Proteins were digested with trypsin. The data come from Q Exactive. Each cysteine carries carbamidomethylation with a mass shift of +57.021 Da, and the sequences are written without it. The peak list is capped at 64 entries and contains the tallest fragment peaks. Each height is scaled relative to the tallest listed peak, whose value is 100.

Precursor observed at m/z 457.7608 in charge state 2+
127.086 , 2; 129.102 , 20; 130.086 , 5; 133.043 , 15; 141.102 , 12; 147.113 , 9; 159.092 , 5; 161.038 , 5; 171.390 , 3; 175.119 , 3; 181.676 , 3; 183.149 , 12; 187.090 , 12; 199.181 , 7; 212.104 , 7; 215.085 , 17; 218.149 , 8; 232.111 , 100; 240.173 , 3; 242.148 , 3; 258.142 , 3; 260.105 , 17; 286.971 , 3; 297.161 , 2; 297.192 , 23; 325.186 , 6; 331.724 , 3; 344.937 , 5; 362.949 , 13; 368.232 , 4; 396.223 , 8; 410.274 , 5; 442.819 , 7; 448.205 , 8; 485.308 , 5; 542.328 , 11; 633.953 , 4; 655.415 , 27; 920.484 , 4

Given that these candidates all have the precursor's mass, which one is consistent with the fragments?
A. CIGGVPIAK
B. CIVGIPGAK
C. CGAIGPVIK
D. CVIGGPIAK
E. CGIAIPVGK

Option D, CVIGGPIAK.

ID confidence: very strong
Fragment ions: 129.102 y1-18 | 130.086 y1-17 | 133.043 a1 | 147.113 y1 | 212.104 internal-GGP | 218.149 y2 | 232.111 a2 | 260.105 b2 | 325.186 internal-IGGP | 410.274 y4-18 | 485.308 y5 | 542.328 y6 | 655.415 y7